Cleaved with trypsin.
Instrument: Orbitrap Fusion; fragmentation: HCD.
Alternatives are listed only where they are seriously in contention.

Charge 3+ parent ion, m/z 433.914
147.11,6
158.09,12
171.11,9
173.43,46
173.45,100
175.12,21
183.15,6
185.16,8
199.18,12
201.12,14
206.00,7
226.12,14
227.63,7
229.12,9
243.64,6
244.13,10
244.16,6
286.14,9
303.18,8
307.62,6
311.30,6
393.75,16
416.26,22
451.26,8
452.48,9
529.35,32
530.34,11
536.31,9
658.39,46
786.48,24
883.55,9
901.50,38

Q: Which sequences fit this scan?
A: IDGIDKEILQR
Estimated probability: 0.99

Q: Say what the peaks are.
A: 158.09 y1-NH3 | 171.11 GI internal | 175.12 y1 | 201.12 a2 | 229.12 b2 | 244.13 DK internal | 286.14 b3 | 303.18 y2 | 393.75 y6(2+) | 416.26 y3 | 451.26 y7(2+) | 529.35 y4 | 536.31 y9(2+) | 658.39 y5 | 786.48 y6 | 901.50 y7

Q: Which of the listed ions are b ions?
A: b2 and b3.

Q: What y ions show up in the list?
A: y1, y2, y3, y4, y5, y6, y7 and y9.